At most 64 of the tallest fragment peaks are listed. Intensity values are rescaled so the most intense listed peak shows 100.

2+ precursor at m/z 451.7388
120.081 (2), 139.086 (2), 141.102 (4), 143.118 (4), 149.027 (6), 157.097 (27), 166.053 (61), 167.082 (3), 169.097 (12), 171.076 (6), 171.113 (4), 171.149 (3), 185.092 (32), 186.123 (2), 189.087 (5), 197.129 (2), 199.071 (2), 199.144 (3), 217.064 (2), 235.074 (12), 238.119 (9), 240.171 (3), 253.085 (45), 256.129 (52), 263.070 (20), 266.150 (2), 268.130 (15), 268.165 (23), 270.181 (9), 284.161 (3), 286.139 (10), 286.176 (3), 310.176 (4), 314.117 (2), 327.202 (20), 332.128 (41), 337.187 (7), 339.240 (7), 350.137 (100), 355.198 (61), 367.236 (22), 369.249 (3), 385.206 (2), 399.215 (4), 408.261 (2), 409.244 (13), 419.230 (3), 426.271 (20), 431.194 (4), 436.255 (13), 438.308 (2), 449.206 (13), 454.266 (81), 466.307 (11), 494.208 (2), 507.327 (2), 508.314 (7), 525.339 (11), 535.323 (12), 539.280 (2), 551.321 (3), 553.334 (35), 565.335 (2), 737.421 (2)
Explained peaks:
y1 +M(ox): 166.053
y2 +S: 253.085
y3 +P: 350.137
y4 +V: 449.206
b2 +SP: 185.092
b3 +A: 256.129
b4 +V: 355.198
b5 +V: 454.266
b6 +V: 553.334
b8 +PS: 737.421
y2-CH4SO: 189.087
y2-H2O: 235.074
y3-CH4SO: 286.139
y3-H2O: 332.128
y4-CH4SO: 385.206
y4-H2O: 431.194
b2-H2O: 167.082
b3-H2O: 238.119
b4-H2O: 337.187
b5-H2O: 436.255
b6-H2O: 535.323
a2: 157.097
a4: 327.202
a5: 426.271
a6: 525.339
internal PA-CO: 141.102
internal AV-CO: 143.118
internal PA: 169.097
internal AV: 171.113
internal VV-CO: 171.149
internal VP: 197.129
internal VV: 199.144
internal VPS-H2O: 266.150
internal PAV: 268.165
internal AVV: 270.181
internal VPS: 284.161
internal PAVV: 367.236
internal AVVV: 369.249
Peptide call: SPAVVVPSM(ox), 0.99
PTMs: oxidation on M9 | Formula: C39H67N9O13S | Monoisotopic mass: 901.4579 Da | Bond coverage: 7 of 8 | Neutral mass: 901.463 Da | Residues whose order the peaks leave open: S1-P2

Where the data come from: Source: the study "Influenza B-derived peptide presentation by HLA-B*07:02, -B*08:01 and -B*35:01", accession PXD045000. The biological source of the sample is Homo sapiens. Note that the peptides were measured with no protease digestion. The instrument in this experiment was Q Exactive.